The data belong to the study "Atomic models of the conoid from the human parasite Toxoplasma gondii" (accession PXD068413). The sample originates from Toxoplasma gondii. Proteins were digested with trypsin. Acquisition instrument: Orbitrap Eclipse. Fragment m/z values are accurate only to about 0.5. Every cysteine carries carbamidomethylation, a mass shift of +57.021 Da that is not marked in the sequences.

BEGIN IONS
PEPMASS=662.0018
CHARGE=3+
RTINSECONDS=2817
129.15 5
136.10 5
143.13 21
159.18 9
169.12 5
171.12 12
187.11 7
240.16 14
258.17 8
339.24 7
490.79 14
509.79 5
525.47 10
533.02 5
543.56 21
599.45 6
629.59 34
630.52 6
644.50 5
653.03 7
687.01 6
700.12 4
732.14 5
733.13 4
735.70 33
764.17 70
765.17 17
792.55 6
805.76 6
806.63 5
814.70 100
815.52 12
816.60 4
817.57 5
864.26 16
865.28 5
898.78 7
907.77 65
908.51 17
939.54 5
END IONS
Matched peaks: 143.13 [a2]; 171.12 [b2]; 240.16 [b3-H2O]; 258.17 [b3]; 339.24 [b4-H2O]; 490.79 [y13^3+]; 509.79 [y14^3+]; 525.47 [y4]; 543.56 [y9^2+ or y15^3+]; 629.59 [y11^2+]; 687.01 [y12^2+]; 735.70 [y13^2+]; 764.17 [y14^2+]; 814.70 [y15^2+]; 864.26 [y16^2+]; 907.77 [y17^2+]
Best candidate: AVSVTGPN[Deamidated]GDFVQGEPRPR
Conf.: high, 85%
Other candidates: AVSVTGPNGDFVQ[Deamidated]GEPRPR - very low, 10%
These differ only in where the modification sits.
Modifications: deamidation on N8
Chemical formula: C85H134N26O29
Matched intensity: 73%
Source protein: Cold-shock DNA-binding domain-containing protein (TGME49_320600, S8GSM3)
Protein positions: 147-165